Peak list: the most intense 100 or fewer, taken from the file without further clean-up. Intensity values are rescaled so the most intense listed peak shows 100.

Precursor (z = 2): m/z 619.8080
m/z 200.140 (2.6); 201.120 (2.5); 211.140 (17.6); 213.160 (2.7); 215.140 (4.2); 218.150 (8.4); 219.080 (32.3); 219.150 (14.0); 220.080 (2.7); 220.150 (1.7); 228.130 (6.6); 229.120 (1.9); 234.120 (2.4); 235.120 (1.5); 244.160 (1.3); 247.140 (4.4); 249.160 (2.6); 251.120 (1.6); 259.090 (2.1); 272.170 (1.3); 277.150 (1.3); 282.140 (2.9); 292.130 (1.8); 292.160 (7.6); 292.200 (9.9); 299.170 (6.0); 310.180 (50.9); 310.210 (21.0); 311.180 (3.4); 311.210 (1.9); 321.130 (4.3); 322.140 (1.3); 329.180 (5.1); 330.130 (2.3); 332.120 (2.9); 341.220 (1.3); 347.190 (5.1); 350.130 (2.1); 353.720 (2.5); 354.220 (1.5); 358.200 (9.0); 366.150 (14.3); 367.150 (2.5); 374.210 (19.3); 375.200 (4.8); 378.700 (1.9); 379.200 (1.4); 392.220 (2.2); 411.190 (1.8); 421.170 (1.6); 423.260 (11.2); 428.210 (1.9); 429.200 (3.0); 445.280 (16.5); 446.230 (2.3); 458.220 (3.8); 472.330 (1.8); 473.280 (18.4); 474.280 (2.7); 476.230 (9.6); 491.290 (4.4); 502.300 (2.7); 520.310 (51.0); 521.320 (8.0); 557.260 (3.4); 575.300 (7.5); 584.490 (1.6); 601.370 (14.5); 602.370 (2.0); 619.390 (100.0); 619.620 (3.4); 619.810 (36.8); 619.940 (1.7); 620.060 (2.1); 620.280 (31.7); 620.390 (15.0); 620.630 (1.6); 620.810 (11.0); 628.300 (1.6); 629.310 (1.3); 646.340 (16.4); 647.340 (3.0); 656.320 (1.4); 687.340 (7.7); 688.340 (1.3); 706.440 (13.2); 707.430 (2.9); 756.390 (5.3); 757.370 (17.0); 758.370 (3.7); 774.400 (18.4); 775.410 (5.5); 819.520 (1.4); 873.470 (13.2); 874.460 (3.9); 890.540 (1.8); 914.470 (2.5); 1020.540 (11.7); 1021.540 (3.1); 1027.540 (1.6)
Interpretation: SMFVQAVEEAK (very strong)
PTMs: none | Chemical formula: C54H87N13O18S | Calculated mass: 1237.6013 Da | Precursor error: +0.1 ppm | Backbone bonds with an ion: 8 of 10 | Protein: Alpha-aminoadipic semialdehyde dehydrogenase (Aldh7a1, Q64057) | Protein's organism: Rattus norvegicus | Precursor neutral mass: 1237.601 Da | Cleavage: one end was not made by the enzyme
Peak assignments:
200.140,y2-H2O
201.120,y2-NH3
218.150,y2
219.080,b2
299.170,int VQA
329.180,y3-H2O
330.130,int EEA
347.190,y3
366.150,b3
367.150,b3+i
375.200,int FVQ
378.700,y7-H2O(2+)
379.200,y7-H2O(2+)+i
429.200,int AVEE
458.220,y4-H2O
476.230,y4
575.300,y5
619.810,precursor(2+)
646.340,y6
647.340,y6+i
756.390,y7-H2O
757.370,y7-NH3
758.370,y7-NH3+i
774.400,y7
775.410,y7+i
873.470,y8
1020.540,y9
1021.540,y9+i

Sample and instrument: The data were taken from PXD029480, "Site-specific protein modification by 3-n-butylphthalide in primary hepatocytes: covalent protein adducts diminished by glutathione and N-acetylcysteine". Sample species: Rattus norvegicus. Protein cleavage by trypsin. Instrument: Q Exactive HF-X.